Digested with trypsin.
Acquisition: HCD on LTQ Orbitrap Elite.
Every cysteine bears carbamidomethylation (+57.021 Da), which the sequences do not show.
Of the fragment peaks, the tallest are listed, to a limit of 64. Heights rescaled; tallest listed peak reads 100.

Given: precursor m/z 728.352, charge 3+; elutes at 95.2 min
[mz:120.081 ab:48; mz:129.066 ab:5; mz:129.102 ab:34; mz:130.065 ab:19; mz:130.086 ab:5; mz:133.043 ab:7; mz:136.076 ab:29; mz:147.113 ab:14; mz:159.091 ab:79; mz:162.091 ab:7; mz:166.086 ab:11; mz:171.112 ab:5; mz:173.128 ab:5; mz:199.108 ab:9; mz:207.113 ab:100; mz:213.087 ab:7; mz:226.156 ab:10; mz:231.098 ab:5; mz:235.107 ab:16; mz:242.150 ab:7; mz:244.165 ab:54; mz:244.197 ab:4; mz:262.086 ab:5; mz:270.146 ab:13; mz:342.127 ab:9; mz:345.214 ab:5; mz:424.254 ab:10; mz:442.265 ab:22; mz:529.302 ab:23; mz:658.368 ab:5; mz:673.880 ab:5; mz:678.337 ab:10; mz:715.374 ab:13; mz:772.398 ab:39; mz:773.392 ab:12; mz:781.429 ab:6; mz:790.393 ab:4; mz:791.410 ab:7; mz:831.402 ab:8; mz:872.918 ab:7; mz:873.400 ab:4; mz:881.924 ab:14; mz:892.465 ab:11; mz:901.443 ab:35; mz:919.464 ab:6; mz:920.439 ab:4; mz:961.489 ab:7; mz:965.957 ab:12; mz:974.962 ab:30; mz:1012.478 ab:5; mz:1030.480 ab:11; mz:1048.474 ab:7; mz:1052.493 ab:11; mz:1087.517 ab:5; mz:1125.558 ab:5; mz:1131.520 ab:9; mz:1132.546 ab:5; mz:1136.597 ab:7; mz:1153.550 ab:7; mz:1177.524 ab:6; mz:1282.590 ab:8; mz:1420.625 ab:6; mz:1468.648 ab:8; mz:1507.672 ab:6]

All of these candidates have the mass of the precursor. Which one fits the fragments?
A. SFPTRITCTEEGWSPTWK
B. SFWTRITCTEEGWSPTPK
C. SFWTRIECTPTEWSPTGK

Result: B, SFWTRITCTEEGWSPTPK. Matched b and y ions per candidate: 3 for A, 21 for B and 7 for C.

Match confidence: highly likely, 90%
Annotation: 120.081 imm F, 129.102 y1-H2O, 130.086 y1-NH3, 133.043 imm C(cam), 147.113 y1, 159.091 imm W, 171.112 int(PT-CO), 199.108 int(PT), 207.113 a2, 213.087 int(TE-H2O), 226.156 y2-H2O, 231.098 int(TE), 235.107 b2, 244.165 y2, 262.086 int(TC), 345.214 y3, 424.254 y4-H2O, 442.265 y4, 529.302 y5, 678.337 b5, 715.374 y6, 772.398 y7, 791.410 b6, 831.402 y14 2+, 872.918 y15-H2O 2+, 873.400 y15-NH3 2+, 881.924 y15 2+, 892.465 b7, 901.443 y8, 965.957 y16-H2O 2+, 974.962 y16 2+, 1012.478 y9-H2O, 1030.480 y9, 1052.493 b8, 1131.520 y10, 1153.550 b9, 1282.590 b10, 1468.648 b12